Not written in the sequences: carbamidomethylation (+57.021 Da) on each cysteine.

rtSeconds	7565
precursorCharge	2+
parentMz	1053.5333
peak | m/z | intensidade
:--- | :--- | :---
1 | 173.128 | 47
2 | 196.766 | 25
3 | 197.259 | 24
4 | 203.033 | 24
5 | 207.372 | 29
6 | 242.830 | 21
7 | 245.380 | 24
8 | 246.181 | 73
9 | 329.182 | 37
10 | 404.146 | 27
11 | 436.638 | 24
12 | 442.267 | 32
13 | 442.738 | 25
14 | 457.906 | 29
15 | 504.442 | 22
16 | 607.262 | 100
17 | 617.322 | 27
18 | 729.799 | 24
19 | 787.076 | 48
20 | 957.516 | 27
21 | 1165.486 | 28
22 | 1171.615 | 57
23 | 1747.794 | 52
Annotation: 173.128 a2 | 246.181 y2 | 329.182 b3 | 442.267 b4 | 957.516 b8 | 1171.615 b10 | 1747.794 b15
Putative peptide: SLQLLMDRVDDMSQDIVK
Match probability: 90%
Formula: C88H152N24O31S2; Monoisotopic mass: 2105.0497 Da; Precursor mass error: +1.1 ppm; Share of listed intensity explained: 39%; Backbone bonds with an ion: 6 of 17; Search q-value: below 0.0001; From protein: Eukaryotic translation initiation factor 3 subunit H (EIF3H, A0A8C4I728); Precursor neutral mass: 2105.052 Da; Order not fixed by the main ion series: S1-Q3, L5-R8, V9-D10, D11-D15, V17-K18

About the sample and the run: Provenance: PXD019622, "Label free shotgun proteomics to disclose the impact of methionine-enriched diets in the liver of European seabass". The sample derives from Dicentrarchus labrax. Sample conditions: material: liver; time: 85 days of feeding. The peptides come from proteins digested with trypsin. Measured on Q Exactive.